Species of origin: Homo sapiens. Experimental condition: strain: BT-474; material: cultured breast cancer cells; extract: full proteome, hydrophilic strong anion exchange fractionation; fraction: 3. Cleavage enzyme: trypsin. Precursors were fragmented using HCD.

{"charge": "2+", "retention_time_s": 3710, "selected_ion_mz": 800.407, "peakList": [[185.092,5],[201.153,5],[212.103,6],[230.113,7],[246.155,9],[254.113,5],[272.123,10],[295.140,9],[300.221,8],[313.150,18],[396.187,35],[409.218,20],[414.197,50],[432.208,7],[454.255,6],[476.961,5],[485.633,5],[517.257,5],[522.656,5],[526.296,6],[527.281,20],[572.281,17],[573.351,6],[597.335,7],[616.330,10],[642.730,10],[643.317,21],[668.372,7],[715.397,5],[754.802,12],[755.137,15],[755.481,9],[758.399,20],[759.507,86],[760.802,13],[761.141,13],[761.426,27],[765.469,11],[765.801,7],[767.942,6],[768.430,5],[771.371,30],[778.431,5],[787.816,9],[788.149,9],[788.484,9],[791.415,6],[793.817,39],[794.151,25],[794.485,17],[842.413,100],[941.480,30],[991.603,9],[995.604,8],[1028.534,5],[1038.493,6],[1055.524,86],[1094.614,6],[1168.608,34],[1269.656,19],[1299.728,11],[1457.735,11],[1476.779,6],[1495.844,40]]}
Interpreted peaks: b2-H2O 212.103, b2 230.113, y2 246.155, b3-H2O 313.150, y3 409.218, b4-H2O 414.197, b4 432.208, b5-H2O 527.281, y4 572.281, y5 643.317, b7 758.399, y6 771.371, y7 842.413, y8 941.480, b10 1028.534, y9-NH3 1038.493, y9 1055.524, y10 1168.608, y11 1269.656, y13 1457.735
Proposed peptides:
- [Carbamyl]-VSTTLNVAQAYYAR, probability 0.99
Formula: C70H110N20O23
Share of listed intensity explained: 48%
Backbone bonds with an ion: 12 of 13
Source protein: Unconventional myosin-Ib (MYO1B, O43795)
Protein positions: 336-349
Species: Homo sapiens
Neutral mass: 1598.799 Da
Order not shown by the fragments: A13-R14